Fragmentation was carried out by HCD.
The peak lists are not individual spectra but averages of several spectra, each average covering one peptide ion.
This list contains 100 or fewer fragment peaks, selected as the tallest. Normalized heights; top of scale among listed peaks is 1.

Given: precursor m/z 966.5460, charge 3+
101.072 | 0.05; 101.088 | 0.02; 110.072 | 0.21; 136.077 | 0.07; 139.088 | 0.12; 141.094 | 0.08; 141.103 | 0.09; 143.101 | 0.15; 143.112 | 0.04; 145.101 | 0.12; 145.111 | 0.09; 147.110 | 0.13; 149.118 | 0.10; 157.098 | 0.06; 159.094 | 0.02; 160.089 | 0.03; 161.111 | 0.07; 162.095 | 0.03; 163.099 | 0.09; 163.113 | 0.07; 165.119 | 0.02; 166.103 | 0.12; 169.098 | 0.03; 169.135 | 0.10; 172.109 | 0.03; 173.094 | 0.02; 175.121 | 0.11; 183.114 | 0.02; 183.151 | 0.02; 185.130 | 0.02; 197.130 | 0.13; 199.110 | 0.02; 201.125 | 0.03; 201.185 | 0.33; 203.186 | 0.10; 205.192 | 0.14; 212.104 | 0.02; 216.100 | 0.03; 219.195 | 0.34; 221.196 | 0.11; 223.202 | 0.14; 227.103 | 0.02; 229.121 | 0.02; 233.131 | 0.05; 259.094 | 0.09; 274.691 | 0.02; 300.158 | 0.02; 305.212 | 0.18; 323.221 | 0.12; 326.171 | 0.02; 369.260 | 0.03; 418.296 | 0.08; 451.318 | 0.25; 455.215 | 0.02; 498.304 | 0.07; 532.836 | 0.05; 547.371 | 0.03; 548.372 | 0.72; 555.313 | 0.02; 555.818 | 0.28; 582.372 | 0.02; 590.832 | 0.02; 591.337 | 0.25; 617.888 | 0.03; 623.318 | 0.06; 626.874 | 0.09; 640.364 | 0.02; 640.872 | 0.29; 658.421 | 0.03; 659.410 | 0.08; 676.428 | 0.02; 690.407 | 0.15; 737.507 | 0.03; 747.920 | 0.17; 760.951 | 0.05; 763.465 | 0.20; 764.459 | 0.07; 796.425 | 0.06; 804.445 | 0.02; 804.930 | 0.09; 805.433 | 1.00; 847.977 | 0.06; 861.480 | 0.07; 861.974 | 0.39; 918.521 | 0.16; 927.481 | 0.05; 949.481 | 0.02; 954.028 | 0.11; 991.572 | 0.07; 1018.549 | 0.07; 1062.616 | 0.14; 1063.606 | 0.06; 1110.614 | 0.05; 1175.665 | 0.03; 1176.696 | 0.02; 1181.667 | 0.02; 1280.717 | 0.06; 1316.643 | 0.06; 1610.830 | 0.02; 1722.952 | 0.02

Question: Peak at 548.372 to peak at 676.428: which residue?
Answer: The distance between the peaks is 128.056, which fits the residue mass of glutamine (Q), 128.059.

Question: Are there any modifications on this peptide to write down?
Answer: Yes. Modification list: an iTRAQ 8-plex tag on the N-terminus, an iTRAQ 8-plex tag on K1 and an iTRAQ 8-plex tag on K18.

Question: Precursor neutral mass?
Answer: Using (m/z − 1.00728) × 3, the mass is 2896.616 Da.

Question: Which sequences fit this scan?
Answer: [iTRAQ8plex]-K[iTRAQ8plex]EEDAAVDDLLVEVSQPK[iTRAQ8plex] (confident, 98%)

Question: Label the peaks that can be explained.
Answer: 451.32 (y1+ +K[iTRAQ8plex]); 548.37 (y2+ +P); 274.69 (y2++); 676.43 (y3+ +Q); 763.47 (y4+ +S); 991.57 (y6+ +EV); 737.51 (b1+ +[iTRAQ8plex]-K[iTRAQ8plex]); 369.26 (b1++); 498.30 (b3++ +EE); 1110.61 (b4+ +D); 555.82 (b4++); 1181.67 (b5+ +A); 591.34 (b5++); 954.03 (b12++); 1018.55 (b13++ +E); 658.42 (y3-H2O+); 659.41 (y3-NH3+); 101.07 (Q immonium); 305.21 (whole tag); 764.46 (y4+ 13C)

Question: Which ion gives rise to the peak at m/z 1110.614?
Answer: The ion b4+ gives the peak at m/z 1110.614; it corresponds to the first 4 residues (KEED), charge 1+.

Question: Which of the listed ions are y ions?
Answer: y1, y2, y3, y4 and y6.